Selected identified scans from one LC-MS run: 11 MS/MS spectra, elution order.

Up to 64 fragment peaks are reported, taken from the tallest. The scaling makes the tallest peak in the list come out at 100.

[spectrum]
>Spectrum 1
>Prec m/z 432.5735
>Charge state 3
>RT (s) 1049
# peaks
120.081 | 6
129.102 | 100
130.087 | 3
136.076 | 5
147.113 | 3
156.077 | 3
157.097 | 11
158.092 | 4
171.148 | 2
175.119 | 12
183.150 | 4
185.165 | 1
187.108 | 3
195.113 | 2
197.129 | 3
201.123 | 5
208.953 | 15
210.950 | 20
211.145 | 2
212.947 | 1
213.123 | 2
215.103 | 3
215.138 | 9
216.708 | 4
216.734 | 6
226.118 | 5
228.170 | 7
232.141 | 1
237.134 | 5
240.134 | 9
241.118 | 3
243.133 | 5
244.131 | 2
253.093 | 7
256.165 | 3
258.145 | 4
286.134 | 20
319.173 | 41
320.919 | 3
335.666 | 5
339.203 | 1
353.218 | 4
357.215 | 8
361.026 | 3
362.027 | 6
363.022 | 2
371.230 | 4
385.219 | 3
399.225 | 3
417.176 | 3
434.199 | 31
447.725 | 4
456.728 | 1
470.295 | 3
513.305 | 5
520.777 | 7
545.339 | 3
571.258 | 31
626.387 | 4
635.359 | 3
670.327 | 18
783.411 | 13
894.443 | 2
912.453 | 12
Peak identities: 175.119 y1 | 232.141 y2 | 319.173 y3 | 434.199 y4 | 571.258 y5 | 286.134 y5++ | 670.327 y6 | 335.666 y6++ | 783.411 y7 | 912.453 y8 | 456.728 y8++ | 520.777 y9++ | 157.097 b2 | 256.165 b3 | 513.305 b5 | 626.387 b6 | 158.092 y1-NH3 | 417.176 y4-NH3 | 894.443 y8-H2O | 447.725 y8-H2O++ | 129.102 a2 | 228.170 a3 | 215.138 int EI-CO | 237.134 int VH | 240.134 int KE-H2O | 243.133 int EI | 253.093 int HD | 258.145 int KE | 339.203 int VKE-H2O | 353.218 int KEI-H2O | 357.215 int VKE | 371.230 int KEI | 470.295 int VKEI
Suggested sequence: GVVKEIVHDSGR
Reliability: 0.99
Molecular formula: C55H94N18O18
Theoretical neutral mass: 1294.6993 Da
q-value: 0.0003
Stretches of unproven order: G1-V2

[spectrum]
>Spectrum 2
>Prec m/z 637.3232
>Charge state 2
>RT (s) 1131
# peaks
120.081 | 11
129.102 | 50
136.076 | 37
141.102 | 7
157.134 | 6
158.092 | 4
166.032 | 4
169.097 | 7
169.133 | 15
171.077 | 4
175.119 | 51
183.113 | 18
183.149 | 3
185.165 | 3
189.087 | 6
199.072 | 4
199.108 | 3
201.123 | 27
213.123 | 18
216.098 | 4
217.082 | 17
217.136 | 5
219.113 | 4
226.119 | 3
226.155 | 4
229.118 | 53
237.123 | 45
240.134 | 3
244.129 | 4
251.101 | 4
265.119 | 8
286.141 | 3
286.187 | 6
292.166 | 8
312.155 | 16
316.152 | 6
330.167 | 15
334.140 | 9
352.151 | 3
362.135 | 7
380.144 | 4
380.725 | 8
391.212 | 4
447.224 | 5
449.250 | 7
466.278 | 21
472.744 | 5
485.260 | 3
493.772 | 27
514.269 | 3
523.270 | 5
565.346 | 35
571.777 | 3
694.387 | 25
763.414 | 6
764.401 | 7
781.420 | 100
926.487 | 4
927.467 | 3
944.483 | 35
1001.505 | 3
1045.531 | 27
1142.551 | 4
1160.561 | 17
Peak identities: 175.119 y1 | 466.278 y3 | 565.346 y4 | 694.387 y5 | 781.420 y6 | 391.212 y6++ | 944.483 y7 | 472.744 y7++ | 1045.531 y8 | 523.270 y8++ | 1160.561 y9 | 229.118 b2 | 330.167 b3 | 158.092 y1-NH3 | 286.187 y2-NH3 | 449.250 y3-NH3 | 763.414 y6-H2O | 764.401 y6-NH3 | 514.269 y8-H2O++ | 1142.551 y9-H2O | 571.777 y9-H2O++ | 312.155 b3-H2O | 201.123 a2 | 189.087 int DT-CO | 199.072 int DT-H2O | 217.082 int DT | 237.123 int TY-CO | 251.101 int YS | 265.119 int TY | 292.166 int YK | 316.152 int SEV | 334.140 int TYS-H2O | 352.151 int TYS | 362.135 int DTY-H2O | 380.144 int DTY | 136.076 imm Y
Suggested sequence: LDTYSEVYKR
Reliability: 0.99
Molecular formula: C57H88N14O19
Theoretical neutral mass: 1272.6350 Da
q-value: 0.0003
Stretches of unproven order: Y8-K9

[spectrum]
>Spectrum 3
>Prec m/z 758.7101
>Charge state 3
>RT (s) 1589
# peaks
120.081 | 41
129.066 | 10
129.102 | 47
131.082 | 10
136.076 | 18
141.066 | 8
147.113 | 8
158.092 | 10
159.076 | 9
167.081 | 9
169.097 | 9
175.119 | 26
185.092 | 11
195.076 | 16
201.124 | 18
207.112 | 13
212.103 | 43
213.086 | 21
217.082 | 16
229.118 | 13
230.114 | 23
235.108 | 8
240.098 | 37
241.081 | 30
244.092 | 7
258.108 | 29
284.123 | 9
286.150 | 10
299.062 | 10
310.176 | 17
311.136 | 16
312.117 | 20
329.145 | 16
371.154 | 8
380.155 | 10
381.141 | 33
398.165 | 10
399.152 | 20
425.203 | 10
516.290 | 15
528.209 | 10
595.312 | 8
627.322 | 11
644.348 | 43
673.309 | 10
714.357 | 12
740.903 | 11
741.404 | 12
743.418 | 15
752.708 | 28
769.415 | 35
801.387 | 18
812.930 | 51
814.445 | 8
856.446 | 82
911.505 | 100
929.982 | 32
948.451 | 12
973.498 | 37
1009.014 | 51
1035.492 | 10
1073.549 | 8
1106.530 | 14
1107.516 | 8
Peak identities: 175.119 y1 | 516.290 y6 | 644.348 y8 | 743.418 y9 | 911.505 y11 | 740.903 y17++ | 769.415 y18++ | 812.930 y19++ | 856.446 y20++ | 929.982 y21++ | 973.498 y22++ | 1009.014 y23++ | 258.108 b2 | 329.145 b3 | 158.092 y1-NH3 | 286.150 y3-NH3 | 627.322 y8-NH3 | 240.098 b2-H2O | 241.081 b2-NH3 | 311.136 b3-H2O | 312.117 b3-NH3 | 398.165 b4-H2O | 399.152 b4-NH3 | 673.309 b14-H2O++ | 230.114 a2 | 752.708 p-H2O+++ | 129.066 int GA | 131.082 int AS-CO | 141.066 int AS-H2O | 159.076 int AS | 169.097 int PA | 185.092 int DP-CO | 207.112 int SF-CO | 213.086 int DP | 235.108 int SF | 284.123 int DPA | 120.081 imm F | 741.404 y17++ M+1
Suggested sequence: QEASFSSGGGAIRDPAVGAGGVAGR
Reliability: 0.99
Molecular formula: C94H152N32O34
Theoretical neutral mass: 2273.1149 Da
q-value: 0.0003
Stretches of unproven order: Q1-E2, G9-D14, P15-A16, G18-A19, G20-G24

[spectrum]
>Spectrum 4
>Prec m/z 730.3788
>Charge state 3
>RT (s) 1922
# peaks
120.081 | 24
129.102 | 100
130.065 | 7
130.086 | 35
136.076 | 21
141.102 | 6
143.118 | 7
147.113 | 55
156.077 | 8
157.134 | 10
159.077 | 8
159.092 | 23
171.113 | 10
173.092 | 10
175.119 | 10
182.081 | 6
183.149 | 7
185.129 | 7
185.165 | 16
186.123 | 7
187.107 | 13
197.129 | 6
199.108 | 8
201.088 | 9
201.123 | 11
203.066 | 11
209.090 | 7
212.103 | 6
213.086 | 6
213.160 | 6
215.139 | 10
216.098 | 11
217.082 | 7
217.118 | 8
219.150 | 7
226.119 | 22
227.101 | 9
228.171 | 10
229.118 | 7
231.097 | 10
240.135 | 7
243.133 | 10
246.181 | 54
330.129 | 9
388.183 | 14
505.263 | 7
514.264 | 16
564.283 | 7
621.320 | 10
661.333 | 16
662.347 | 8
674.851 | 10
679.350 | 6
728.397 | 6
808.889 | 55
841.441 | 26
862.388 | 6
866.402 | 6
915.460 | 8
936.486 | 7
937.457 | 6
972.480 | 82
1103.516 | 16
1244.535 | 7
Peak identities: 147.113 y1 | 246.181 y2 | 505.263 y5 | 674.851 y13++ | 621.320 y17+++ | 213.160 b2 | 841.441 b7 | 972.480 b18++ | 129.102 y1-H2O | 130.086 y1-NH3 | 228.171 y2-H2O | 185.165 a2 | 514.264 int DIRE
Suggested sequence: VLDIREDGRVVAMTESGDVK
Reliability: 0.90
Molecular formula: C91H157N27O33S
Theoretical neutral mass: 2188.1158 Da
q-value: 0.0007
Stretches of unproven order: V1-L2, I4-D7, G8-E15, S16-D18

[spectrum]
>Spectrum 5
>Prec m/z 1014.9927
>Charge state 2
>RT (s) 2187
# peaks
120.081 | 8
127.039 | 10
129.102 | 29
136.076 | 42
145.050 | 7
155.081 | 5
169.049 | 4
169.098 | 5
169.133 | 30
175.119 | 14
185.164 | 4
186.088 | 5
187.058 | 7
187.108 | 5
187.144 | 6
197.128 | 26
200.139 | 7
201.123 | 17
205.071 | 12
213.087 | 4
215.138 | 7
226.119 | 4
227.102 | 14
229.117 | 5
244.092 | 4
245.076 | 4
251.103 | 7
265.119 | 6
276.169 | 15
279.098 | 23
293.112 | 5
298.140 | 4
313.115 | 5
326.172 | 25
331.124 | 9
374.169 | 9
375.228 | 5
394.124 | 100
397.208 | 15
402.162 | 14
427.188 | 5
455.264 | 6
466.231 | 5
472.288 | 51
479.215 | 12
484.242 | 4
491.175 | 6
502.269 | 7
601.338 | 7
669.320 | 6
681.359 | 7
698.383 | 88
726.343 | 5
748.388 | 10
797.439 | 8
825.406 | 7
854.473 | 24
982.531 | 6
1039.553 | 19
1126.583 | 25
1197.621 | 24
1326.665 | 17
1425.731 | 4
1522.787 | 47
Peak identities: 175.119 y1 | 276.169 y2 | 472.288 y4 | 698.383 y6 | 854.473 y8 | 982.531 y9 | 1039.553 y10 | 1126.583 y11 | 1197.621 y12 | 1326.665 y13 | 1425.731 y14 | 1522.787 y15 | 279.098 b2 | 394.124 b3 | 455.264 y4-NH3 | 681.359 y6-NH3 | 251.103 a2 | 169.133 int PV-CO | 186.088 int GQ | 197.128 int PV | 201.123 int VT | 227.102 int PE | 229.117 int DI | 326.172 int DIP | 397.208 int PVEA | 484.242 int PVEAS | 136.076 imm Y
Suggested sequence: YDDIPVEASGQGVPEPVTR
Reliability: 0.99
Molecular formula: C88H137N23O32
Theoretical neutral mass: 2027.9800 Da
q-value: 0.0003
Stretches of unproven order: Y1-D2, G12-V13, P14-E15, P16-V17

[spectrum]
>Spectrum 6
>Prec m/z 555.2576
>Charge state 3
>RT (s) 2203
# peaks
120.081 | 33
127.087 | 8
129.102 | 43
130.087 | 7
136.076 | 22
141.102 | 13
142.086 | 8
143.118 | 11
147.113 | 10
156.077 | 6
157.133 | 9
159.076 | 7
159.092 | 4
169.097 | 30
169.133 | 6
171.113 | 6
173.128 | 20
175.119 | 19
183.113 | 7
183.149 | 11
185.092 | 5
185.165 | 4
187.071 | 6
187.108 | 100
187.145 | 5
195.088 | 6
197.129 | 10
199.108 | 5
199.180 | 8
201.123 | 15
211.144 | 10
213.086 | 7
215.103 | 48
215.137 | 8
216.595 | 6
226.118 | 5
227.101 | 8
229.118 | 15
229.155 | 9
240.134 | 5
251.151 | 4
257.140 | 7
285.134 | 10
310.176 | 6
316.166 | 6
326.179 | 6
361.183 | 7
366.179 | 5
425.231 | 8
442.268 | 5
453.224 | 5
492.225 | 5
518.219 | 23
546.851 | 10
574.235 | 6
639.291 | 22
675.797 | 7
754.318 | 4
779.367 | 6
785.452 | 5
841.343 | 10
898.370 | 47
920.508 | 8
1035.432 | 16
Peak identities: 175.119 y1 | 361.183 y3 | 492.225 y4 | 639.291 y5 | 754.318 y6 | 841.343 y7 | 898.370 y8 | 1035.432 y9 | 518.219 y9++ | 675.797 y12++ | 215.103 b2 | 187.108 a2 | 141.102 int PA-CO | 159.076 int GE-CO | 169.097 int PA | 169.133 int VP-CO | 187.071 int GE | 195.088 int HG | 197.129 int VP | 257.140 int FH-CO | 285.134 int FH | 316.166 int PAF | 453.224 int PAFH | 120.081 imm F
Suggested sequence: DVVPAFHGSDFMGER
Reliability: 0.99
Molecular formula: C73H106N20O23S
Theoretical neutral mass: 1662.7460 Da
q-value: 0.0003
Stretches of unproven order: D1-V2, P4-F6, G13-E14

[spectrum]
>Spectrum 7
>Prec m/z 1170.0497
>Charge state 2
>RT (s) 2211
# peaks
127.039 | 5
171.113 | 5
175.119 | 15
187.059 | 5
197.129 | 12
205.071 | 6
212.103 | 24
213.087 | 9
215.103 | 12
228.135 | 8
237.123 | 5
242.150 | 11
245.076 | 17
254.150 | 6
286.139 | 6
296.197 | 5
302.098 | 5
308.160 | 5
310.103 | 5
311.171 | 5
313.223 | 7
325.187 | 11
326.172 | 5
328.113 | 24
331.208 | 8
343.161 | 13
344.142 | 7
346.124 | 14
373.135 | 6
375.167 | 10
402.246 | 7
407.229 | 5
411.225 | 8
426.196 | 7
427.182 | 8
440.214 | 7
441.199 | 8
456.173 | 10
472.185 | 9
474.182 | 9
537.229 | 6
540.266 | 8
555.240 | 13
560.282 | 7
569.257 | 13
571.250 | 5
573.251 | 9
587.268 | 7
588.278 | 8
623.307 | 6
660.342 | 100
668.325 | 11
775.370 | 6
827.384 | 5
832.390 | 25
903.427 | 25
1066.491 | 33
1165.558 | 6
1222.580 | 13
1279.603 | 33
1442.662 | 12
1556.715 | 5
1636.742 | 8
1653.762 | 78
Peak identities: 175.119 y1 | 331.208 y3 | 402.246 y4 | 660.342 y7 | 775.370 y8 | 832.390 y9 | 903.427 y10 | 1066.491 y11 | 1165.558 y12 | 1222.580 y13 | 1279.603 y14 | 1442.662 y15 | 1556.715 y16 | 1653.762 y17 | 827.384 y17++ | 228.135 b3 | 343.161 b4 | 573.251 b6 | 1636.742 y17-NH3 | 555.240 b6-H2O | 668.325 b7-H2O | 171.113 int AV | 212.103 int PN | 215.103 int VD | 245.076 int DE | 286.139 int AVD | 325.187 int LPN | 328.113 int DET-H2O | 344.142 int VDE | 346.124 int DET | 375.167 int PNY | 588.278 int PNYGGV
Suggested sequence: GAVDETLPNYGGVYAGDGSNAGVR
Reliability: 0.99
Molecular formula: C99H151N29O37
Theoretical neutral mass: 2338.0826 Da
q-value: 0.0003
Stretches of unproven order: G1-V3, E5-T6, G18-N20, G22-V23

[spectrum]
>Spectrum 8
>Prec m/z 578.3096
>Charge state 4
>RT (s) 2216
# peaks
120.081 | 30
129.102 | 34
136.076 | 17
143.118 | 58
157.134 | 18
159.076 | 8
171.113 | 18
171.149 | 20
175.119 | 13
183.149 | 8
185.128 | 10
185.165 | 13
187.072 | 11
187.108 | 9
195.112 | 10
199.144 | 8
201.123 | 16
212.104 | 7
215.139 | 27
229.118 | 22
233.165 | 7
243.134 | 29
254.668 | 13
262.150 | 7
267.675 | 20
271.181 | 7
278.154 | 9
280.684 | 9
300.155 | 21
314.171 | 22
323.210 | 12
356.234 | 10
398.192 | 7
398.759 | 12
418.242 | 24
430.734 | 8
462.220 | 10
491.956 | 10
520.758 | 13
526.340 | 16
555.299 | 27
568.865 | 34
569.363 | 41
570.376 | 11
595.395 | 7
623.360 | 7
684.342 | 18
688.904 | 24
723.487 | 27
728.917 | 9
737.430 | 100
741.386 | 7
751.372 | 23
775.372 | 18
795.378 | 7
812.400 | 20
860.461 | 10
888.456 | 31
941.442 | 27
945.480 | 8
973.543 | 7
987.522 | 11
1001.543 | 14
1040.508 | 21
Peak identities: 175.119 y1 | 262.150 y2 | 418.242 y4 | 555.299 y5 | 278.154 y5++ | 684.342 y6 | 812.400 y7 | 941.442 y8 | 1040.508 y9 | 520.758 y9++ | 171.113 b2 | 888.456 b8 | 945.480 b9 | 795.378 y7-NH3 | 398.192 y7-NH3++ | 462.220 y8-H2O++ | 143.118 a2 | 860.461 a8 | 120.081 imm F
Suggested sequence: GIIFDREGGLLVVEQEHGVSR
Reliability: 0.99
Molecular formula: C101H164N30O32
Theoretical neutral mass: 2309.2128 Da
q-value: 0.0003
Stretches of unproven order: G1-I2, I3-G8, L10-V12, G18-V19

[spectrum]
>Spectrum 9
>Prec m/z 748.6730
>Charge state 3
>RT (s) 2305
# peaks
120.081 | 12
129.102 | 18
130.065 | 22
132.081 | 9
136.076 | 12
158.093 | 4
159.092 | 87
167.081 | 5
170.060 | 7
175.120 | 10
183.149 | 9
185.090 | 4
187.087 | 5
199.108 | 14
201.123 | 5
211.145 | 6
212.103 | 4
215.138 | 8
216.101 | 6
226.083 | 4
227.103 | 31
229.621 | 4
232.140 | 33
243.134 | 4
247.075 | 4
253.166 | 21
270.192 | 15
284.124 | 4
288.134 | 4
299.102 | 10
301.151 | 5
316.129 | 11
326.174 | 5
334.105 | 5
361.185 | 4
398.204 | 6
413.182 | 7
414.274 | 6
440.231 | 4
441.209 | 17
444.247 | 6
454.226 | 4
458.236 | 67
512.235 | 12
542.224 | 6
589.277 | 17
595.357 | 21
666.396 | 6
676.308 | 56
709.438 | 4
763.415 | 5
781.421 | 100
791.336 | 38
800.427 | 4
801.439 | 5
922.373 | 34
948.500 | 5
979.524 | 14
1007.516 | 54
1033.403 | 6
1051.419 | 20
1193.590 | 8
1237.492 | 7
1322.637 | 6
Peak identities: 175.120 y1 | 232.140 y2 | 361.185 y3 | 458.236 y4 | 229.621 y4++ | 589.277 y5 | 676.308 y6 | 791.336 y7 | 922.373 y8 | 1051.419 y9 | 1237.492 y10 | 270.192 b2 | 595.357 b5 | 666.396 b6 | 781.421 b7 | 1007.516 b9 | 1193.590 b10 | 1322.637 b11 | 158.093 y1-NH3 | 441.209 y4-NH3 | 1033.403 y9-H2O | 253.166 b2-NH3 | 763.415 b7-H2O | 979.524 a9 | 183.149 int PL-CO | 199.108 int PE-CO | 211.145 int PL | 227.103 int PE | 247.075 int MD | 284.124 int ADP | 288.134 int EW-CO | 316.129 int EW | 326.174 int PLD | 334.105 int MDS | 413.182 int PEW | 512.235 int PLDAD | 542.224 int PEWE | 159.092 imm W
Suggested sequence: IRPLDADPEWEMDSMPEGR
Reliability: 0.99
Molecular formula: C95H146N26O33S2
Theoretical neutral mass: 2242.9987 Da
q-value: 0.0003
Stretches of unproven order: I1-R2, P3-D5, P8-E9

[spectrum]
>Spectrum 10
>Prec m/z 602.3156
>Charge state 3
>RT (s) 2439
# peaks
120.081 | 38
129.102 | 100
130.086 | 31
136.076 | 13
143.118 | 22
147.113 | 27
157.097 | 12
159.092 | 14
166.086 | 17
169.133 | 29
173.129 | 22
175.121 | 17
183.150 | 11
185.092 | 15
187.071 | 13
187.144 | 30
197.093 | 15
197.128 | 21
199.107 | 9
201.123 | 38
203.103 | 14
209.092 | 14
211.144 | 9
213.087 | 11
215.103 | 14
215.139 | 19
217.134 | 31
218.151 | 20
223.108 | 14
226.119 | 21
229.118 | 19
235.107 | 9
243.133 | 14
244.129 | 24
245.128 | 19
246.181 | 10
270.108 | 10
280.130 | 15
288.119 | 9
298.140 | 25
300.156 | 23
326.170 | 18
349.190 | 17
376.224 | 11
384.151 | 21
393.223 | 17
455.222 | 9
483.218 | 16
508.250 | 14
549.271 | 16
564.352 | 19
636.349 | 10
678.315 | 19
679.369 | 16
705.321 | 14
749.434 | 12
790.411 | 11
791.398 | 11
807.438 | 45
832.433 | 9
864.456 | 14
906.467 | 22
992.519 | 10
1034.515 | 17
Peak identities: 147.113 y1 | 218.151 y2 | 349.190 y3 | 549.271 y5 | 678.315 y6 | 791.398 y7 | 1034.515 y9 | 215.103 b2 | 129.102 y1-H2O | 130.086 y1-NH3 | 201.123 y2-NH3 | 197.093 b2-H2O | 298.140 b3-H2O
Suggested sequence: (ac)-ATTVDKIKDIEAEMAK
Reliability: 0.99
Molecular formula: C77H133N19O28S
Theoretical neutral mass: 1803.9288 Da
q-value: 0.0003
Stretches of unproven order: A1-T2, T3-I7, K8-D9, A12-E13

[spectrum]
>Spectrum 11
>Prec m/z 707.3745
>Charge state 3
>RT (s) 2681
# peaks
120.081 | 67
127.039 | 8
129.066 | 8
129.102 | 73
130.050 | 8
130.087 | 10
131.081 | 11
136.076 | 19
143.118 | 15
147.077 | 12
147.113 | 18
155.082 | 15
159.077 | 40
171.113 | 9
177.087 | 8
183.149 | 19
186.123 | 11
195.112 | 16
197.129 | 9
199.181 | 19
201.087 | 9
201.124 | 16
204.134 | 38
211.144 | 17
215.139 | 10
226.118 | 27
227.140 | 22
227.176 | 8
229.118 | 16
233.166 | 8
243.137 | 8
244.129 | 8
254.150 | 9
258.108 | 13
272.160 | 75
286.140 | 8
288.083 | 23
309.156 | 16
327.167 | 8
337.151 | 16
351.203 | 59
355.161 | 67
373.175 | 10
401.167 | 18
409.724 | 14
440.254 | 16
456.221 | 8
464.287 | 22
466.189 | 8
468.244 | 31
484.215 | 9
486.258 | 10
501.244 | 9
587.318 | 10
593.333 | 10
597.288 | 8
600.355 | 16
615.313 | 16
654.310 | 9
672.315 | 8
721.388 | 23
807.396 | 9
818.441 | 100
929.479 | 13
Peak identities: 147.113 y1 | 204.134 y2 | 351.203 y3 | 464.287 y4 | 593.333 y5 | 721.388 y7 | 818.441 y8 | 409.724 y8++ | 159.077 b2 | 272.160 b3 | 672.315 b7 | 129.102 y1-H2O | 130.087 y1-NH3 | 186.123 y2-H2O | 929.479 y9-NH3 | 254.150 b3-H2O | 597.288 b6-H2O | 654.310 b7-H2O | 131.081 a2 | 129.066 int GA | 143.118 int GL-CO | 155.082 int PG | 171.113 int GL | 199.181 int LL-CO | 201.087 int AE | 201.124 int LD-CO | 226.118 int QP | 227.176 int LL | 229.118 int LD | 258.108 int GAE | 286.140 int DGI | 288.083 int DDG | 355.161 int PGAE | 401.167 int LDDG | 468.244 int PGAEI | 615.313 int PGAEIF | 120.081 imm F
Suggested sequence: TGLLDDGIKNFQPGAEIFGK
Reliability: 0.99
Molecular formula: C96H150N24O30
Theoretical neutral mass: 2119.0950 Da
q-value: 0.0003
Stretches of unproven order: T1-G2, L4-G7, I8-Q12, G14-A15

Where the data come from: Live conidia washed in ammonium bicarbonate, shaved with trypsin for 5 min, filtered and dried; secreted proteins purified by C4 SPE and digested. Nano-RSLC C18 reversed-phase, Q Exactive Plus/HF, positive mode, Top10 DDA with HCD. Sample details: organism: Alternaria alternata; material: resting conidia. Enzyme: trypsin.